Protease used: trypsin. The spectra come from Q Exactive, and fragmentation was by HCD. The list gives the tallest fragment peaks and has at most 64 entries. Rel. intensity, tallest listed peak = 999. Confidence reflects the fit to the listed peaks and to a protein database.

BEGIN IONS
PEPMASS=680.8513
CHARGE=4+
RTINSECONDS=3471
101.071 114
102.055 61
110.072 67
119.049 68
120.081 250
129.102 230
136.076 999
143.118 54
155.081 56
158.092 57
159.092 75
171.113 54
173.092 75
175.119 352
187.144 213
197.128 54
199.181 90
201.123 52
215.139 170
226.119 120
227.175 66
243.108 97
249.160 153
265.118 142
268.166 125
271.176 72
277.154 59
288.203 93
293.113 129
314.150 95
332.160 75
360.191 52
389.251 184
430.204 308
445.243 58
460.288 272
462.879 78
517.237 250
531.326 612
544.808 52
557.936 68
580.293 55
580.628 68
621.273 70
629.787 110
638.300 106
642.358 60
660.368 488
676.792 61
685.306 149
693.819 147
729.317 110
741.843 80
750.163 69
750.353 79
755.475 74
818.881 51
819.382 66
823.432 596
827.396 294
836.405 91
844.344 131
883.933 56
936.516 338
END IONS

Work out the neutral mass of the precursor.
2719.376 Da, where the mass equals 4 times (m/z − 1.00728).

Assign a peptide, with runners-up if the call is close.
RSADSPDDKTANQLATILYEAATLR [99%]

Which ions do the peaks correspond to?
136.076  immonium Y
531.326  y5
823.432  y7
660.368  y6
175.119  y1
936.516  y8
430.204  b4
827.396  b16-H2O 2+
460.288  y4
517.237  b5
187.144  int. TI-CO
389.251  y3
215.139  int. TI
249.160  int. LY-CO
685.306  b13-NH3 2+
693.819  b13 2+
265.118  int. YE-CO
844.344  b8
293.113  int. YE
101.071  immonium Q
729.317  b7
629.787  b12 2+
243.108  int. NQ
288.203  y2
836.405  b16 2+
199.181  int. IL-CO
741.843  b14-NH3 2+
750.353  b14 2+
462.879  b13 3+
173.092  int. TA
271.176  y2-NH3
621.273  b12-NH3 2+
557.936  b16 3+
227.175  int. IL
102.055  immonium E
642.358  y6-H2O
277.154  int. LY
158.092  b3 2+
883.933  b17-H2O 2+
155.081  int. TA-H2O
197.128  int. TI-H2O

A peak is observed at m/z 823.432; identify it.
It is y7 at m/z 823.432: the last 7 residues (YEAATLR), charge 1+.

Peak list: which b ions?
b3, b4, b5, b7, b8, b12, b13, b14 and b16.

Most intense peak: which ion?
m/z 136.076: immonium Y, the immonium ion of tyrosine.